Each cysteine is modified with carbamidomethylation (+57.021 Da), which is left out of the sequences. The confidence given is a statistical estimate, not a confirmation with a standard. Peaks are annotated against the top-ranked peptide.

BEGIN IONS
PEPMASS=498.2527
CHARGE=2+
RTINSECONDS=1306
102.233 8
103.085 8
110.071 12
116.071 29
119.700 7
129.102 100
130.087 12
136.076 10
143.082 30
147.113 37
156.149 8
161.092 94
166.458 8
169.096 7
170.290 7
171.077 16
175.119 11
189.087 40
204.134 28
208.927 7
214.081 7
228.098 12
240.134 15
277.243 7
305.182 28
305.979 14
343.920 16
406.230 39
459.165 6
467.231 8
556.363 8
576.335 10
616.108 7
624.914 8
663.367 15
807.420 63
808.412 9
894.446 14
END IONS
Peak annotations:
| m/z | ion |
|---|---|
| 147.11 | y1 +K |
| 204.13 | y2 +G |
| 305.18 | y3 +T |
| 406.23 | y4 +T |
| 576.34 | y6 +GL |
| 663.37 | y7 +S |
| 807.42 | y9 +GS |
| 894.45 | y10 +S |
| 189.09 | b2 +TS |
| 129.10 | y1-18 |
| 130.09 | y1-17 |
| 171.08 | b2-18 |
| 228.10 | b3-18 |
| 161.09 | a2 |
Suggested sequence: TSGSSGLTTGK - secure
Chemical formula: C39H70N12O18
Error: -2.3 ppm
Bond coverage: 8 of 10
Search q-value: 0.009

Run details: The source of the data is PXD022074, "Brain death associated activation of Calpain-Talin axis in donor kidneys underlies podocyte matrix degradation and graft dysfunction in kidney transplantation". In terms of species, the sample is from Homo sapiens. Recorded for this sample: run type: fraction series; material: kidney cortex biopsy, pooled; fraction: gel slice 09. Digest: trypsin. Recorded on Q Exactive HF.